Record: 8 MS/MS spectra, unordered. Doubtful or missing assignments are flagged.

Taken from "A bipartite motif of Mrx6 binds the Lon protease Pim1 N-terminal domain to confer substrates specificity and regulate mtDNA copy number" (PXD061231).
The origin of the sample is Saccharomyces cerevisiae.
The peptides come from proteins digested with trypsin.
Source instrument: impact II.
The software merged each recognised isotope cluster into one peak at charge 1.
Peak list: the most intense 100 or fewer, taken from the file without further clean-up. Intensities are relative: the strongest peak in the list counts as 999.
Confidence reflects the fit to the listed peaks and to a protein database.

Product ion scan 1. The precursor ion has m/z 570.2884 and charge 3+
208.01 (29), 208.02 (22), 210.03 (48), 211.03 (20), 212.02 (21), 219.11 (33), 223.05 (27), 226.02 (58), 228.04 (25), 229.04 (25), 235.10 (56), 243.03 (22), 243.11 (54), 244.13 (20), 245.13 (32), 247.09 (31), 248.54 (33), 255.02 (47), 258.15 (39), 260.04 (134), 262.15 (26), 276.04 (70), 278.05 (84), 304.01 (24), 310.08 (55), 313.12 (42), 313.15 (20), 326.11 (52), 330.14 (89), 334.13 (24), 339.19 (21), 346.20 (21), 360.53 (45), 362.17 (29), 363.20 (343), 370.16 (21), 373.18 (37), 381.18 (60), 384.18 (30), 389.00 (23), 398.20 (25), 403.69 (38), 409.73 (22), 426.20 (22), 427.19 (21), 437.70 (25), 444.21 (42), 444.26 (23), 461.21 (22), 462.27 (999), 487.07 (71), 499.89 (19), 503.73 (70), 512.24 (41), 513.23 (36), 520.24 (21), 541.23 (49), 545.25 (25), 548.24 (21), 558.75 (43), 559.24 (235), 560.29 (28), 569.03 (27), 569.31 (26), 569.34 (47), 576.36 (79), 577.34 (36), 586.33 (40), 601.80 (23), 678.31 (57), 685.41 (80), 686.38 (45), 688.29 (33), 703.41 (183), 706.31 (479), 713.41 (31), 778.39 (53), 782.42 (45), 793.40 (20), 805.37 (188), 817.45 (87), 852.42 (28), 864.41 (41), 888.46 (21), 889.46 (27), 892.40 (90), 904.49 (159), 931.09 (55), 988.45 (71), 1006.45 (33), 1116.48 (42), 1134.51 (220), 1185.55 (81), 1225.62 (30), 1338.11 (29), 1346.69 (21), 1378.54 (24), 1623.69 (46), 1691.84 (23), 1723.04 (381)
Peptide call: KEDADFVSNQIVTSR
Confidence: 99%
Runners-up: none found
Fragment ions:
  462.27 y_4
  706.31 b_6
  363.20 y_3
  559.24 b_5
  1134.51 b_10
  805.37 b_7
  703.41 y_6
  904.49 y_8
  892.40 b_8
  330.14 int SNQ
  817.45 y_7
  685.41 y_6-H2O
  988.45 b_9-H2O
  503.73 b_9^2
  678.31 a_6
  243.11 int NQ
  541.23 b_5-H2O
  686.38 y_6-NH3
  558.75 b_10-H2O^2
  444.21 b_4
  1116.48 b_10-H2O
  373.18 b_3
  688.29 b_6-H2O
  1006.45 b_9
  245.13 y_2-NH3
  362.17 int DFV
  262.15 y_2
  437.70 b_8-H2O^2
  444.26 y_4-H2O
  426.20 b_4-H2O
  1346.69 b_12
  427.19 b_4-NH3

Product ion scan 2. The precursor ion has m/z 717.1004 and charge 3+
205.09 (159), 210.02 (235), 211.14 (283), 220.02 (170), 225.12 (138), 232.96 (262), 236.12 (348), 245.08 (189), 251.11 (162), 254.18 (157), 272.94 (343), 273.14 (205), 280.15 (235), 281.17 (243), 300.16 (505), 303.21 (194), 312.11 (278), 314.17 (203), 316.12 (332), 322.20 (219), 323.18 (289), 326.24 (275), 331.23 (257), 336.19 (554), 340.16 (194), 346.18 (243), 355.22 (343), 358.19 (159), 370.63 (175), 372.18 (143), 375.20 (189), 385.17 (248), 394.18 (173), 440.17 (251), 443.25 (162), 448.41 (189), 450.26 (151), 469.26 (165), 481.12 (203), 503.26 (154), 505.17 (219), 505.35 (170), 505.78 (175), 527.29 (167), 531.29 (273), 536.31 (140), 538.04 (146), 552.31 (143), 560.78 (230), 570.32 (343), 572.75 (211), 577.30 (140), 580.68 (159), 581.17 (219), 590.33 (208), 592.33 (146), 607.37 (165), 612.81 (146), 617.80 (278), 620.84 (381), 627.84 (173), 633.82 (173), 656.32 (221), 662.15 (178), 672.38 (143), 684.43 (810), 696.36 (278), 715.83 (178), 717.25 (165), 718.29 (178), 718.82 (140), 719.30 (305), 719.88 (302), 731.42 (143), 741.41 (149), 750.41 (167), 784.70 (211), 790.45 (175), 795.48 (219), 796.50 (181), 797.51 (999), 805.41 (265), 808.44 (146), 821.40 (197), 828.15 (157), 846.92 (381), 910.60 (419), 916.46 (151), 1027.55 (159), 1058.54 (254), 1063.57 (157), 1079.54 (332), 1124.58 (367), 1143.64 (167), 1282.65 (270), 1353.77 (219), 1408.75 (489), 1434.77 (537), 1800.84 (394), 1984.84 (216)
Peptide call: SAAAGSLIGIGEIVLLPLDVLK
Confidence: 60%
Runners-up: none found
Fragment ions:
  797.51 y_7
  684.43 y_6
  910.60 y_8
  340.16 b_5-H2O
  796.50 y_15^2
  1027.55 b_12

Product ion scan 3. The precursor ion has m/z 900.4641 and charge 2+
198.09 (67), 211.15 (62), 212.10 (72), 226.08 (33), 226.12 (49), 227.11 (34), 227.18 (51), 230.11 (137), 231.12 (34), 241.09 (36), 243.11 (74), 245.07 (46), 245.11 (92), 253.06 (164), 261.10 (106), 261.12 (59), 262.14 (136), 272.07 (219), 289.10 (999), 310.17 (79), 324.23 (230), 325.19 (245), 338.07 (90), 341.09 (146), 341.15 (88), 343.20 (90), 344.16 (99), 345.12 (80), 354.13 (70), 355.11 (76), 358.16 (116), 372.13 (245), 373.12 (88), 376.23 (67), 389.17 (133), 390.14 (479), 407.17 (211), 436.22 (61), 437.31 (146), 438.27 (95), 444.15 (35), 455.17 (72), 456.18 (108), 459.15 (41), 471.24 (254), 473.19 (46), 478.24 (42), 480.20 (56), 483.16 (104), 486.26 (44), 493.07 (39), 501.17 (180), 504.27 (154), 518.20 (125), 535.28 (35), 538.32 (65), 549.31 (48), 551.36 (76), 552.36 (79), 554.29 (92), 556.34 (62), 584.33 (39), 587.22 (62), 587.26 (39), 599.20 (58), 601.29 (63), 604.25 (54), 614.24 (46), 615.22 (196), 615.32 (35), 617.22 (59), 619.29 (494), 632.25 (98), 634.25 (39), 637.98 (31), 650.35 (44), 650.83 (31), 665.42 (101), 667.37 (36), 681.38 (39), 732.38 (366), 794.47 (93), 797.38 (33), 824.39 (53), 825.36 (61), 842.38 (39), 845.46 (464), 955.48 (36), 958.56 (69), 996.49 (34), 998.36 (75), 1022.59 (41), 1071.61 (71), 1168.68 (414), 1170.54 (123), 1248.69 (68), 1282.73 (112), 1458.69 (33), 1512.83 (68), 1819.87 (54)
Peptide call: C[Carbamidomethyl]QTQNPLILIDEIDK
Confidence: 99%
Runners-up: none found
Fragment ions:
  289.10 b_2
  619.29 y_5
  390.14 b_3
  845.46 y_7
  1168.68 y_10
  732.38 y_6
  471.24 int LIDE
  372.13 b_3-H2O
  325.19 int NPL
  324.23 int PLI
  272.07 b_2-NH3
  615.22 b_5-NH3
  501.17 b_4-NH3
  504.27 y_4
  437.31 int PLIL
  230.11 int QT
  262.14 y_2
  518.20 b_4
  358.16 int IDE
  1282.73 y_11
  261.10 a_2
  665.42 int PLILID
  344.16 int TQN
  632.25 b_5
  438.27 int NPLI
  245.11 y_2-NH3
  373.12 b_3-NH3
  212.10 int NP
  958.56 y_8
  601.29 y_5-H2O
  825.36 b_7-NH3
  604.25 a_5
  614.24 b_5-H2O
  486.26 y_4-H2O
  842.38 b_7
  955.48 b_8
  231.12 int QT iso1

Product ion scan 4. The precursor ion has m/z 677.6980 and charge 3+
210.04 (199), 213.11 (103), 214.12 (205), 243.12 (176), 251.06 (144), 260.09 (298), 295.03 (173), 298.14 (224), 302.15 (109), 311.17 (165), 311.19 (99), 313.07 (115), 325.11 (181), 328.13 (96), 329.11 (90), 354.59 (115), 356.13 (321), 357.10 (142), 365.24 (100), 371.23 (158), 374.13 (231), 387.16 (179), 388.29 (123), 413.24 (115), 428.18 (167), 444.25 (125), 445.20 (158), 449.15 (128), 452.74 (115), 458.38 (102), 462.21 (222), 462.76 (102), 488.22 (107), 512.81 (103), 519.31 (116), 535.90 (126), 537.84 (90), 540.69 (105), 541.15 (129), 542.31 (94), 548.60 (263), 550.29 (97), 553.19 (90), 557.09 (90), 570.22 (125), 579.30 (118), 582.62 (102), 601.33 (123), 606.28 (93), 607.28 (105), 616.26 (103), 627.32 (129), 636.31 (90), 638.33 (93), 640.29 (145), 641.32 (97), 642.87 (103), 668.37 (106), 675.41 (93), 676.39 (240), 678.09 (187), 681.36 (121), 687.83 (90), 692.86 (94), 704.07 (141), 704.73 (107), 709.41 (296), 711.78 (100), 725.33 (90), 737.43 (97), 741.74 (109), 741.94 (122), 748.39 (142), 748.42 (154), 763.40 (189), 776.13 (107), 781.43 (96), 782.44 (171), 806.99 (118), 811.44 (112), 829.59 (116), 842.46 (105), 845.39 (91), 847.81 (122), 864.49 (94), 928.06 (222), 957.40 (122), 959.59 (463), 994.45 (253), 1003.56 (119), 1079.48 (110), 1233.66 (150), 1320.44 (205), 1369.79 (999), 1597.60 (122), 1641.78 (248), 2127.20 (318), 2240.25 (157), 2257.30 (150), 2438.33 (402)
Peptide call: LAADDIVIIIAC[Carbamidomethyl]GGSSNTIK
Confidence: 60%
Runners-up: none found
Fragment ions:
  994.45 y_10
  462.21 y_9^2
  763.40 y_8
  811.44 b_8

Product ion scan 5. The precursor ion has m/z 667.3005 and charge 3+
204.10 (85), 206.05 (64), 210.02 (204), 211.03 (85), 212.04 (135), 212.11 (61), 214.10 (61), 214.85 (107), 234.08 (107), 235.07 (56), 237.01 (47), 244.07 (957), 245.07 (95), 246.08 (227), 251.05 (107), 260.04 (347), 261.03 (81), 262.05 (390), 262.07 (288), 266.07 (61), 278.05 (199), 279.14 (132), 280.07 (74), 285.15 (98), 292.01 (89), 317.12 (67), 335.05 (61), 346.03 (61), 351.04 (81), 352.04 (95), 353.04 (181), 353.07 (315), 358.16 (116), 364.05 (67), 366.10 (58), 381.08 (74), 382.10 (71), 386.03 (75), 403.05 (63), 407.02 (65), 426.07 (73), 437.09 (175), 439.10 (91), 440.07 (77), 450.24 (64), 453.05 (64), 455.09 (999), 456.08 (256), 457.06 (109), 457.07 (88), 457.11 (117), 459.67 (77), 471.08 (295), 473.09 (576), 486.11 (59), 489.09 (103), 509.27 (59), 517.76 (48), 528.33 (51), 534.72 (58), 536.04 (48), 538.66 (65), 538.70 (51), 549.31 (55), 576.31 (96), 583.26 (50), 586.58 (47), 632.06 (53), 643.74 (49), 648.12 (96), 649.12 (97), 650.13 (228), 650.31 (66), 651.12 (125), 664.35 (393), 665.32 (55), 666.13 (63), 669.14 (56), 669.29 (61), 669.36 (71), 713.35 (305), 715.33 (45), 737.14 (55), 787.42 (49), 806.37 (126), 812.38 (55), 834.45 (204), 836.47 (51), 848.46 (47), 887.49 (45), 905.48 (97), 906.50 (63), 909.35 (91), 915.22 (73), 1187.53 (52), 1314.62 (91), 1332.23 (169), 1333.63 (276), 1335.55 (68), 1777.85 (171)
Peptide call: KDEFDNGEC[Carbamidomethyl]AGLDVFQR
Confidence: 90%
Runners-up: none found
Fragment ions:
  664.35 y_5
  834.45 y_7
  905.48 y_8
  459.67 b_8-NH3^2
  450.24 y_3
  549.31 y_4
  887.49 y_8-H2O

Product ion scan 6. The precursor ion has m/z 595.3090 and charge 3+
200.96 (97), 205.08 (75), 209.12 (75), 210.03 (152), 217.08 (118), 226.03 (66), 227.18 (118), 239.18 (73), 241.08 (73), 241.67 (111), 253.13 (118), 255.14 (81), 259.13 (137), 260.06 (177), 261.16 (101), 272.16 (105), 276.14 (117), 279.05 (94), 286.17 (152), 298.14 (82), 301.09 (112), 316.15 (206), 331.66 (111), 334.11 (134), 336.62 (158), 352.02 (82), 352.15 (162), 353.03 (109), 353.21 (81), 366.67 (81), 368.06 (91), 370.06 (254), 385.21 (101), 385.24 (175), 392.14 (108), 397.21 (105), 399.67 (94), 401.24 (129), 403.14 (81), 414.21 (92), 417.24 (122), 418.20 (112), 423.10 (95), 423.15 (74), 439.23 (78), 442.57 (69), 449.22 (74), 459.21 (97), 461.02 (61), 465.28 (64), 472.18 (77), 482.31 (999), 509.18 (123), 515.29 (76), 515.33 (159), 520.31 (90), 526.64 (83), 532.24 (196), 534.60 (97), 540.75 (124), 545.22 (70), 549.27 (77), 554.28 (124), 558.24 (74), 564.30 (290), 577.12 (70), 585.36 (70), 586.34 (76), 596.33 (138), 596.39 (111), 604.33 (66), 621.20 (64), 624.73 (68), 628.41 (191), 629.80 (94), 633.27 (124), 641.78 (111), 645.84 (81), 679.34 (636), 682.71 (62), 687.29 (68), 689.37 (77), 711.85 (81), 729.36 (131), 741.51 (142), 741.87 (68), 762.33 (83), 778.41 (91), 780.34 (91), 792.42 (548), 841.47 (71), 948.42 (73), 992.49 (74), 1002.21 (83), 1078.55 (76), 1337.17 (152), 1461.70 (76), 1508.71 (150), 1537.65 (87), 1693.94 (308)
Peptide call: LTAVYSEEVLDFIER
Confidence: 90%
Runners-up: none found
Fragment ions:
  679.34 y_5
  792.42 y_6
  564.30 y_4
  385.24 b_4
  286.17 b_3
  417.24 y_3
  331.66 y_5-NH3^2
  209.12 y_3^2
  992.49 b_9

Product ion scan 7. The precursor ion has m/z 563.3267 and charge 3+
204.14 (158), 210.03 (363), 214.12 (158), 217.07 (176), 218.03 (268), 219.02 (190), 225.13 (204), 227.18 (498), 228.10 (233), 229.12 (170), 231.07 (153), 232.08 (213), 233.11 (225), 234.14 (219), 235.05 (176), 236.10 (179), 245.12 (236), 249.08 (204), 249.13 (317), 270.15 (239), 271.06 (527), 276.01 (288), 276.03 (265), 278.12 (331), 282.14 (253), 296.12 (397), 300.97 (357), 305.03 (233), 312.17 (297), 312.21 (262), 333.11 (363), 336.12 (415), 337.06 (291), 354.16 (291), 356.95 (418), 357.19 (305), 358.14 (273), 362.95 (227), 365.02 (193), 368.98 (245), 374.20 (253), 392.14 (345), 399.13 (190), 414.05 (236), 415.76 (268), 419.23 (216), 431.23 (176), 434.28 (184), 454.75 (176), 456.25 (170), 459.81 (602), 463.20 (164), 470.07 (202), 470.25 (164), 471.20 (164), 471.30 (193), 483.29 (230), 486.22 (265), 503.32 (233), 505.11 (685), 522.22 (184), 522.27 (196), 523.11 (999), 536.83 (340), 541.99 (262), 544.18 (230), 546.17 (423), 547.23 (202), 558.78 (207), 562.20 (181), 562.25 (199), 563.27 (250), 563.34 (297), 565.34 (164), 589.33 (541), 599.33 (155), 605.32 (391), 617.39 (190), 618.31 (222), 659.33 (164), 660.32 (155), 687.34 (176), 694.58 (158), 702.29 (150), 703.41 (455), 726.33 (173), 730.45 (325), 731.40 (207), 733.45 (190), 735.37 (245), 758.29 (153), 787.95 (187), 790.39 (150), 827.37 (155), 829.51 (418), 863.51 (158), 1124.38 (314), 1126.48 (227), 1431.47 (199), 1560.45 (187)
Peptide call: LIFEDLQVNLGSVLK
Confidence: 90%
Runners-up: none found
Fragment ions:
  227.18 b_2
  829.51 y_8
  730.45 y_7
  503.32 y_5
  618.31 b_5
  731.40 b_6
  787.95 y_14^2

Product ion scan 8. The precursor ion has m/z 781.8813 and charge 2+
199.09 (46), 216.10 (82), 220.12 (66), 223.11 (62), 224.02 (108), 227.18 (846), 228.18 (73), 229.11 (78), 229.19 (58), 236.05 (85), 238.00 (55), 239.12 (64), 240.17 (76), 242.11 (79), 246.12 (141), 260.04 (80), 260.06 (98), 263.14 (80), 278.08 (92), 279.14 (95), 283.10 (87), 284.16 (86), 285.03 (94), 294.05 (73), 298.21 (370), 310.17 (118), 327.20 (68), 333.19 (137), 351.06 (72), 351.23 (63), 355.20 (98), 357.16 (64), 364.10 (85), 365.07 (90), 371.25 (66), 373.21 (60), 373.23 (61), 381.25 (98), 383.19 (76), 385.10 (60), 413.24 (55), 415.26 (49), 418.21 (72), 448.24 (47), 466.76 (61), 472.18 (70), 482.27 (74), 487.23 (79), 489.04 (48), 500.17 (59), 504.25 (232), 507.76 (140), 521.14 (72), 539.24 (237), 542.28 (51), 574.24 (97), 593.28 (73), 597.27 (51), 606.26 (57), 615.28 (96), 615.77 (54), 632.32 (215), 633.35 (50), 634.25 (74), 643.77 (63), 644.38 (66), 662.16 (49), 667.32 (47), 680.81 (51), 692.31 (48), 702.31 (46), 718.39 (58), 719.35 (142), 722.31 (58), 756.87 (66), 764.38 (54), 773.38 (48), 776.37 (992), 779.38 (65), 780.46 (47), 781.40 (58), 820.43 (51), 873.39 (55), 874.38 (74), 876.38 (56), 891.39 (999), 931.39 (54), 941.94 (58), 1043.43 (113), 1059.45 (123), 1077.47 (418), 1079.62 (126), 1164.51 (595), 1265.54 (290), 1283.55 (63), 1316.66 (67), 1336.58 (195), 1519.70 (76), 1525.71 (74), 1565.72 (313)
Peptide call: LLATSWDGSQGNASR
Confidence: 99%
Runners-up: none found
Fragment ions:
  891.39 y_9
  776.37 y_8
  227.18 b_2
  1164.51 y_11
  1077.47 y_10
  298.21 b_3
  1265.54 y_12
  539.24 y_10^2
  504.25 y_5
  632.32 y_6
  1336.58 y_13
  719.35 y_7
  333.19 y_3
  1059.45 y_10-H2O
  381.25 b_4-H2O
  574.24 y_11-NH3^2
  615.28 y_6-NH3
  216.10 int SQ
  487.23 y_5-NH3
  228.18 b_2 iso1
  873.39 y_9-H2O
  773.38 precursor-NH3^2
  702.31 y_7-NH3